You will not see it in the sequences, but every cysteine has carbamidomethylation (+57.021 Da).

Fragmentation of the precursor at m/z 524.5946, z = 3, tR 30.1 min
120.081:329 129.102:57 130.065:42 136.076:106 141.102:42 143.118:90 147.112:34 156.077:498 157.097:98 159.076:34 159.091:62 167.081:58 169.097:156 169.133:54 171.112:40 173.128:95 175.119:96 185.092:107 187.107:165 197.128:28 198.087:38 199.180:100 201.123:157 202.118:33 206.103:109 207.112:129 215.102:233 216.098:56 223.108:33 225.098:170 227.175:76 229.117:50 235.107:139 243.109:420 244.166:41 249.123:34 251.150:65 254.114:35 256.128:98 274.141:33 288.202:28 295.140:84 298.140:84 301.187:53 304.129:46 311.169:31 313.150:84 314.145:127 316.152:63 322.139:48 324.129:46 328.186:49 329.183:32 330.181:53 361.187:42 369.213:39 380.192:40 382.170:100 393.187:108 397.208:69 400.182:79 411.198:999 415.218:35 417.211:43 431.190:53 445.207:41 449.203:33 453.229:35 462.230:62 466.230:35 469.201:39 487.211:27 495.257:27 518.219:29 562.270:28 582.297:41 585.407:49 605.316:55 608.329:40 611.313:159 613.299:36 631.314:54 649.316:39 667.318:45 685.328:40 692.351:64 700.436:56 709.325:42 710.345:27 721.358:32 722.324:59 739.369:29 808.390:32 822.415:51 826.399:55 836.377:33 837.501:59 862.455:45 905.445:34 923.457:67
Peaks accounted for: {"156.077": "y1 +H", "243.109": "y2 +S", "314.145": "y3 +A", "411.198": "y4 +P", "206.103": "y4^2", "611.313": "y6 +SL", "739.369": "y7 +Q", "826.399": "y8 +S", "923.457": "y9 +P", "462.230": "y9^2", "215.102": "b2 +VD", "328.186": "b3 +L", "415.218": "b4 +S", "649.316": "b6 +FS", "225.098": "y2-H2O", "393.187": "y4-H2O", "721.358": "y7-H2O", "361.187": "y7-H2O^2", "808.390": "y8-H2O", "905.445": "y9-H2O", "453.229": "y9-H2O^2", "397.208": "b4-H2O", "187.107": "a2", "141.102": "internal-PA-CO", "157.097": "internal-SP-CO", "159.076": "internal-AS", "167.081": "internal-SP-H2O", "169.097": "internal-PA", "173.128": "internal-LS-CO", "185.092": "internal-SP", "198.087": "internal-SQ-H2O", "201.123": "internal-LS", "207.112": "internal-SF-CO", "216.098": "internal-SQ", "229.117": "internal-DL", "235.107": "internal-SF", "256.128": "internal-PAS", "295.140": "internal-PSQ-H2O", "298.140": "internal-DLS-H2O", "304.129": "internal-SFS-H2O", "311.169": "internal-QSL-H2O", "313.150": "internal-PSQ", "316.152": "internal-DLS", "322.139": "internal-SFS", "329.183": "internal-QSL", "369.213": "internal-SLPA", "400.182": "internal-SPSQ", "120.081": "F immonium"}
Top candidate: VDLSFSPSQSLPASH (high)
Monoisotopic mass: 1570.7627 Da; Mass error: -0.5 ppm; Intensity explained: 69%; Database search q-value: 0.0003; Protein: Alpha-2-macroglobulin (A2M, P01023); Protein positions: 568-582; Protein's organism: Homo sapiens; Termini: one end was not made by the enzyme; Order not fixed by the main ion series: V1-D2, F5-S6, S10-L11

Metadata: Species: Homo sapiens. Sample conditions: material: cord blood serum; clinical group: HLA-conferred type 1 diabetes risk; time: birth. The protein sample was treated with trypsin for digestion. Precursors were fragmented using HCD; instrument: Q Exactive HF.